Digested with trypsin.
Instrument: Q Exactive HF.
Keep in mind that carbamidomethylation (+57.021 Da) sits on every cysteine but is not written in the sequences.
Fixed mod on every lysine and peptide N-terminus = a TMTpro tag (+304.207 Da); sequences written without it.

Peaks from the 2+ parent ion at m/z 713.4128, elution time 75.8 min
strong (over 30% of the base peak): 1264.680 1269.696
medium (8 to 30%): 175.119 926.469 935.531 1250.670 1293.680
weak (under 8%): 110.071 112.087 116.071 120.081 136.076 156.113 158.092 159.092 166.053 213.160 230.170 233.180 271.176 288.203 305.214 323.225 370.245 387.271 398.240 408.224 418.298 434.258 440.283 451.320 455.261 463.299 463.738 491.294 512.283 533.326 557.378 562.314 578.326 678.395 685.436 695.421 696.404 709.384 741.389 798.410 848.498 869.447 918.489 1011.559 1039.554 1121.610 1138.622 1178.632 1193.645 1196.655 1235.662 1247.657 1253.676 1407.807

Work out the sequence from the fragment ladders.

The 2+ precursor ion, m/z 713.4128, has neutral mass 1424.811 Da.

y series from the C-terminal end, starting value H2O + H+ (19.018):
y1 175.119: +156.101 = R
y2 288.203: +113.084 = L/I
y3 387.271: +99.068 = V
y5 557.378: +170.107 = a gap that could be A + V, or G + L/I
y(n) 685.436: +128.058 = a gap that could be Q, or A + G
y(n) 848.498: +163.062 = Y
y(n) 935.531: +87.033 = S
Interval from the last y ion to the full peptide (MH+): 490.29 = W with the terminal +304.21

In the b series, reading runs from the N-terminus and begins at a proton (1.007):
b1 491.294: +490.287 = W with the terminal +304.21
b2 578.326: +87.032 = S
b3 741.389: +163.063 = Y
b4 798.410: +57.021 = G
b5 869.447: +71.037 = A
b6 926.469: +57.022 = G
b7 1039.554: +113.085 = L/I
b8 1138.622: +99.068 = V
Beyond the last b ion, up to the whole peptide (MH+, less water): 269.19 = a gap that could be L/I + R

The match is the peptide WSYGAGIVLR. Its calculated mass is 1424.810 Da. The steps do not tell L from I, so the letters chosen there are not shown by the ladders.

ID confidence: 0.99
Ion assignments:
ion	m/z
y1+	175.119
y2+	288.203
y3+	387.271
y5+	557.378
y7+	685.436
y8+	848.498
y9+	935.531
b1+	491.294
b2+	578.326
b3+	741.389
b4+	798.410
b5+	869.447
b6+	926.469
b7+	1039.554
b8+	1138.622
y1-NH3+	158.092
y2-NH3+	271.176
y3-NH3+	370.245
a1+	463.299
a7+	1011.559
Imm-R-NH3	112.087
Imm-Y	136.076
Imm-W	159.092
tag ion	305.214